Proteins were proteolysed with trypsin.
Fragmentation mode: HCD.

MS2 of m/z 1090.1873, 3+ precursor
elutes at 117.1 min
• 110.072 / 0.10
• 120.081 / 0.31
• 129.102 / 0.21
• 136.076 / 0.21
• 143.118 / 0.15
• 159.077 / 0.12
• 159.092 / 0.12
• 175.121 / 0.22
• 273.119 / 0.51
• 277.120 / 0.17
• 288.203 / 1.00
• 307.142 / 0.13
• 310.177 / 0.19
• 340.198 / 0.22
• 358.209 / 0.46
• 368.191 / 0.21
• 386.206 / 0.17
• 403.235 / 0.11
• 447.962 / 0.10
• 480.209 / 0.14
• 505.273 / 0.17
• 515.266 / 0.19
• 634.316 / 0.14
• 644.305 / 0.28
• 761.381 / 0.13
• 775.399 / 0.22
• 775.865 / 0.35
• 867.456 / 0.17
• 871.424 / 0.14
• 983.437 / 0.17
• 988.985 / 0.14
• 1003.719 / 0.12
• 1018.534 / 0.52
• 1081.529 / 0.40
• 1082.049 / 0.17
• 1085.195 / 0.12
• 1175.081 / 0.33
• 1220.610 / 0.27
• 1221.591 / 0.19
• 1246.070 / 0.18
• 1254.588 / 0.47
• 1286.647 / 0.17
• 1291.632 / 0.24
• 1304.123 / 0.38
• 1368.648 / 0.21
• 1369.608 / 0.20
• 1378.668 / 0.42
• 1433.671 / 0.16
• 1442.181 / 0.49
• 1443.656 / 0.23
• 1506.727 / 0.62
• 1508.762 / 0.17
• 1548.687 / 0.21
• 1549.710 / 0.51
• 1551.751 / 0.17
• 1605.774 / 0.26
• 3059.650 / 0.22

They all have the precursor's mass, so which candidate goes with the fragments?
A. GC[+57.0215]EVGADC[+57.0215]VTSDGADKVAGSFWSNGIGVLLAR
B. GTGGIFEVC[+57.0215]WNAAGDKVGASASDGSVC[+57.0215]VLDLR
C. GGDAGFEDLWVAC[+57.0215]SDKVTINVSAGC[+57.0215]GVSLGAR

B, peptide GTGGIFEVC[+57.0215]WNAAGDKVGASASDGSVC[+57.0215]VLDLR. Matched ions (b and y): 1 for A, 22 for B and 1 for C.

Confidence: 99%
What each peak is:
y(1)	175.121
y(2)	288.203
y(3)	403.235
y(6)	775.399
y(9)	1018.534
y(11)	1220.610
y(12)	1291.632
y(13)	1378.668
y(15)	1506.727
y(16)	1605.774
y(17)++	867.456
y(20)++	988.985
y(22)++	1081.529
y(24)++	1254.588
y(25)++	1304.123
y(26)++	1368.648
y(27)++	1442.181
b(2)	159.077
b(4)	273.119
b(5)	386.206
b(8)	761.381
b(29)++	1433.671
y(24)-NH3++	1246.070
b(5)-H2O	368.191
b(6)-H2O	515.266
b(7)-H2O	644.305
a(5)	358.209
internal FE	277.120
immonium F	120.081
immonium W	159.092